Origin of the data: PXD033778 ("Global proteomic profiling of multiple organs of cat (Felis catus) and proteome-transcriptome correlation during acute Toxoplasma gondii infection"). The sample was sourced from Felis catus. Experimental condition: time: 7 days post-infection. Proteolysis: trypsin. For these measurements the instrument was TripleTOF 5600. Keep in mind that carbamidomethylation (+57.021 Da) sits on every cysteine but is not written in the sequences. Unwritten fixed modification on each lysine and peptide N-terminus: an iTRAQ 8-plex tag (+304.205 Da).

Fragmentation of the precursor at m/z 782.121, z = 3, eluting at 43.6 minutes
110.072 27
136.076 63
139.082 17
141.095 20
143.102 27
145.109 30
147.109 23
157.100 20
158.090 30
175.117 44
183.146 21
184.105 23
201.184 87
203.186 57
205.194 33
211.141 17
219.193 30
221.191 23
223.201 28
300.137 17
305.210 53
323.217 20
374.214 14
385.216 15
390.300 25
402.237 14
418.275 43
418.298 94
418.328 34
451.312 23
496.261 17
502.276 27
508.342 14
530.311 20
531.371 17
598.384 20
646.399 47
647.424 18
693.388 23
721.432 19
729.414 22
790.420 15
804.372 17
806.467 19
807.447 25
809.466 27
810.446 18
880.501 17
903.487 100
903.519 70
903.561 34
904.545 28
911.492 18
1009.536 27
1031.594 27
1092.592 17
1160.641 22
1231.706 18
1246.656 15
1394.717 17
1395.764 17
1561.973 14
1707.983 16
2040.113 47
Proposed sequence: LLDYAEKPLYQNLR (confidence 99%)
Calculated mass: 2343.3412 Da | Bond coverage: 11 of 13 | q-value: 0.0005 | Measured neutral mass: 2343.341 Da | Order taken from the database: L9-Y10, N12-L13
Explained peaks: 175.117 = y1+, 402.237 = y3+, 530.311 = y4+, 806.467 = y6+, 903.519 = y7+, 418.298 = b1+, 531.371 = b2+, 646.399 = b3+, 809.466 = b4+, 880.501 = b5+, 1009.536 = b6+, 721.432 = b7++, 158.090 = y1-NH3+, 385.216 = y3-NH3+, 2040.113 = b12-NH3+, 390.300 = a1+, 136.076 = immonium Y, 305.210 = cleaved tag